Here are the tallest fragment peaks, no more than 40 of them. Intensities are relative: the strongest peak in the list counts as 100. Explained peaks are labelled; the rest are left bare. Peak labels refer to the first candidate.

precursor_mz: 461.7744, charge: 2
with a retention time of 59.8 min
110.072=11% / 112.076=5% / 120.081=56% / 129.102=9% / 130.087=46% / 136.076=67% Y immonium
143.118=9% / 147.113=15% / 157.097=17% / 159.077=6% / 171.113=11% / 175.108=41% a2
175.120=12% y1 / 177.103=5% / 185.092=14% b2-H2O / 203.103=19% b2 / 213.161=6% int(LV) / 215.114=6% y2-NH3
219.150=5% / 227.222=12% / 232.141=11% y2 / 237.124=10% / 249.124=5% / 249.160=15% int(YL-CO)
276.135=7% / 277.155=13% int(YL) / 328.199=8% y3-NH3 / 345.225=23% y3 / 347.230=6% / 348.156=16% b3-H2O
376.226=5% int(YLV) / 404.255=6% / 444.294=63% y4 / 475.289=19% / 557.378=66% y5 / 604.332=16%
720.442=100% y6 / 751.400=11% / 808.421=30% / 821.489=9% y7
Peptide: TTYLVLGR
Conf.: 99%
PTMs: none; Intensity explained: 61%; Backbone bonds with an ion: 7 of 7; Species: Danio rerio; Measured neutral mass: 921.534 Da; Residues the ladder does not order: none
Likely also present: LGFEAGSIK (2+, m/z 461.26): y1 = 147.113, b2 = 171.113, y3 = 347.230, y5 = 475.289, y6 = 604.332, y7 = 751.400, y8 = 808.421

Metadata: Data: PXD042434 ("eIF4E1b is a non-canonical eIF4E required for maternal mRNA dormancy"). The sample was prepared from Danio rerio. Anti-GFP agarose immunoprecipitation from oocyte or embryo lysates, on-bead tryptic digestion; nanoLC (PepMap C18, 120 min gradient) on Orbitrap Exploris 480 or Orbitrap Eclipse with FAIMS, data-dependent acquisition. The peptides come from proteins digested with trypsin. How were the ions fragmented? By HCD.